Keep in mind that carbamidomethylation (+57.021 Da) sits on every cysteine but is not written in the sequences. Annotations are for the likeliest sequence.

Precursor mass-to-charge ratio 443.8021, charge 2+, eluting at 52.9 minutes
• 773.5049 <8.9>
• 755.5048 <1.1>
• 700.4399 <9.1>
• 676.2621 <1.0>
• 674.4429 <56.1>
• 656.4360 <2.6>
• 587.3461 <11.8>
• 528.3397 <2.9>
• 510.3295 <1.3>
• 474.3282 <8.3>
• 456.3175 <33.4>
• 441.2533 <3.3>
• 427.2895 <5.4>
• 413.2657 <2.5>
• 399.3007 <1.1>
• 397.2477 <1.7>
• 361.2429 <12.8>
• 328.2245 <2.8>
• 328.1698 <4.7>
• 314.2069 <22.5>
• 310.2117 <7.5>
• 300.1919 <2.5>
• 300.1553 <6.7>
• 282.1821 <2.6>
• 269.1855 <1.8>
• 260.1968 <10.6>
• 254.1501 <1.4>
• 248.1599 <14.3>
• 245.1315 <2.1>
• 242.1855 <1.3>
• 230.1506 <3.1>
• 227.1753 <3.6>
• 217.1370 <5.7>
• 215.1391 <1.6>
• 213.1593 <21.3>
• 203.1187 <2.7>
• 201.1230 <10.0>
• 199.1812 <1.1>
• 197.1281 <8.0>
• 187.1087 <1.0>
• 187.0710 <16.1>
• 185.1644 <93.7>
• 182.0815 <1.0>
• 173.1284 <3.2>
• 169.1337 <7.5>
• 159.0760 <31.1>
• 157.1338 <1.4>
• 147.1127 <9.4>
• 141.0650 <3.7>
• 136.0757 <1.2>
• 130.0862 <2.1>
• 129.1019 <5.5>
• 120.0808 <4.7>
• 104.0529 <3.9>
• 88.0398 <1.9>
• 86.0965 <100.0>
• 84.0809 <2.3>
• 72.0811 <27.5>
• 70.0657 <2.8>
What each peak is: [(147.11, "y(1)"), (248.16, "y(2)"), (361.24, "y(3)"), (474.33, "y(4)"), (674.44, "y(6)"), (773.50, "y(7)"), (213.16, "b(2)"), (300.19, "b(3)"), (129.10, "y(1)-18"), (130.09, "y(1)-17"), (230.15, "y(2)-18"), (456.32, "y(4)-18"), (656.44, "y(6)-18"), (755.50, "y(7)-18"), (282.18, "b(3)-18"), (185.16, "a(2)"), (173.13, "int SL-28"), (187.11, "int VS"), (197.13, "int LT-18"), (199.18, "int LL-28"), (201.12, "int SL"), (215.14, "int LT"), (227.18, "int LL"), (310.21, "int LLT-18"), (314.21, "int SLL"), (328.22, "int LLT"), (427.29, "int SLLL"), (72.08, "immonium V"), (84.08, "immonium K-17"), (86.10, "immonium L/I")]
Interpretation: LVSLLLTK (firm)
PTMs: none
Elemental formula: C42H79N9O11
Precursor mass error: -0.3 ppm
Cleavages seen: 7 of 7
From protein: Nephrocystin 3-like N-terminal domain-containing protein (SMACR_04673, A0A8S8ZQF2)
Residues: 1199-1206
Species: Sordaria macrospora
Order not shown by the fragments: none

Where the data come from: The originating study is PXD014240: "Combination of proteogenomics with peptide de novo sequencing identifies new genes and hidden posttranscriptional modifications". The sample was sourced from Sordaria macrospora. Conditions of this sample: strain: R19027 (wild type); genotype: wild type; genome: PRJNA391581; material: mycelium; time: 7 days; medium: BMM liquid medium; method: trypsin digestion, pH 8. The proteins had been digested by trypsin.